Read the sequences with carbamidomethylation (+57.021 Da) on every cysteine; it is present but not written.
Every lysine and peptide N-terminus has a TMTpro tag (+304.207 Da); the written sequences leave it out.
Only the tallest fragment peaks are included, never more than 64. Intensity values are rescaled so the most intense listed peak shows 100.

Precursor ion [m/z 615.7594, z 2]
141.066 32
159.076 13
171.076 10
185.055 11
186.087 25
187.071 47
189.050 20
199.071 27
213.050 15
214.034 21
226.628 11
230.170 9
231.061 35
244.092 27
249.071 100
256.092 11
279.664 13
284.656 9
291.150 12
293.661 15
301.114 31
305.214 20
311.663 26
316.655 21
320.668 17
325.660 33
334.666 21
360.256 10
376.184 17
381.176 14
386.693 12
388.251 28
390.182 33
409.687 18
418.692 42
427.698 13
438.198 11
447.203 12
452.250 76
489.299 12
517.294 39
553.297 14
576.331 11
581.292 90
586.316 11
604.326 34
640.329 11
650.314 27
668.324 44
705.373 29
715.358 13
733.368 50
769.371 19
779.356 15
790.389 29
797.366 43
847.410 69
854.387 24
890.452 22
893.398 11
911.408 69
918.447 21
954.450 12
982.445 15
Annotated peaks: 186.087 is int GGA; 231.061 is y2-H2O; 244.092 is int EGG; 249.071 is y2; 301.114 is int GGAD; 305.214 is whole tag; 452.250 is b1; 517.294 is b2-CH4SO; 553.297 is a2; 581.292 is b2; 604.326 is b3-CH4SO; 640.329 is a3; 650.314 is b3-H2O; 668.324 is b3; 733.368 is b4-CH4SO; 769.371 is a4; 779.356 is b4-H2O; 790.389 is b5-CH4SO; 797.366 is b4; 847.410 is b6-CH4SO; 854.387 is b5; 893.398 is b6-H2O; 911.408 is b6; 918.447 is b7-CH4SO; 954.450 is a7; 982.445 is b7
Best hit: M[Oxidation]ESEGGADD
Match confidence: 0.99
Runners-up: none found
PTMs: oxidation on M1
Mass error: -0.0 ppm
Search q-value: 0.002

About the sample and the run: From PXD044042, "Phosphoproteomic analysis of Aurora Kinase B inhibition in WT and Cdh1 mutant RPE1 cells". Sampled organism(s): Homo sapiens. Protease used: trypsin. Acquisition: HCD on Orbitrap Eclipse.